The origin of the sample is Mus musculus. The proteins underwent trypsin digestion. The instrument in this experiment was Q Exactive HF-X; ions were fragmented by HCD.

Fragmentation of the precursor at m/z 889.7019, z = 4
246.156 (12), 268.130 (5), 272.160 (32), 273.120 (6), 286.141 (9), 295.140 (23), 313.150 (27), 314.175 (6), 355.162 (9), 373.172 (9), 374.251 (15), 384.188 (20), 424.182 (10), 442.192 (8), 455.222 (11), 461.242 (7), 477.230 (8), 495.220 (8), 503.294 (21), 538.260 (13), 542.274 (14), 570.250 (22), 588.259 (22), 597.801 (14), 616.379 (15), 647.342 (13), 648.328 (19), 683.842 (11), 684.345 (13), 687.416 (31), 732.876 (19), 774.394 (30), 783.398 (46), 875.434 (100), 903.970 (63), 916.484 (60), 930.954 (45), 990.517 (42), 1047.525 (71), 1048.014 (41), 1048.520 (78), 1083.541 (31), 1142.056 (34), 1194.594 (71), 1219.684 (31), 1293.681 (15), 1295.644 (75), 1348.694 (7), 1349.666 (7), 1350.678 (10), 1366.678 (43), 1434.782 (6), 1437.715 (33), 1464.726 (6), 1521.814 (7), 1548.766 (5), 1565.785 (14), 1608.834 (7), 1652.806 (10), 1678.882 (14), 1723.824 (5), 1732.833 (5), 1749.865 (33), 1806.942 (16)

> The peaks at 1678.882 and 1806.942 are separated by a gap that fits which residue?
The gap amounts to 128.060; the matching residue is glutamine (Q) at residue mass 128.059.

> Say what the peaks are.
y2 +AR = 246.156; y3 +K = 374.251; y4 +E = 503.294; y5 +I = 616.379; y6 +A = 687.416; y8 +ND = 916.484; y9 +M = 1047.525; y10 +F = 1194.594; y10^2 = 597.801; y11 +T = 1295.644; y11^2 = 648.328; y12 +A = 1366.678; y12^2 = 683.842; y13 +A = 1437.715; y15 +SQ = 1652.806; y16 +P = 1749.865; y16^2 = 875.434; b3 +TPS = 286.141; b4 +S = 373.172; b6 +SQ = 588.259; b10 = 1083.541; b10^2 = 542.274; b12 +PI = 1293.681; b12^2 = 647.342; b14^2 +GN = 732.876; b15 +T = 1565.785; b15^2 = 783.398; b16 +I = 1678.882; b17 +Q = 1806.942; b17^2 = 903.970; y16-NH3 = 1732.833; y17-NH3^2 = 930.954; b3-H2O = 268.130; b4-H2O = 355.162; b5-H2O = 442.192; b6-H2O = 570.250; b15-NH3 = 1548.766; b15-H2O^2 = 774.394; int. GNT = 273.120; int. SQP-H2O = 295.140; int. SQP = 313.150; int. PSQA = 384.188; int. PSQAA = 455.222; y12^2 iso1 = 684.345; y9 iso1 = 1048.520

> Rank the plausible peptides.
TPSSSQPERLPIGNTIQPSQAATFMNDAIEKAR - confident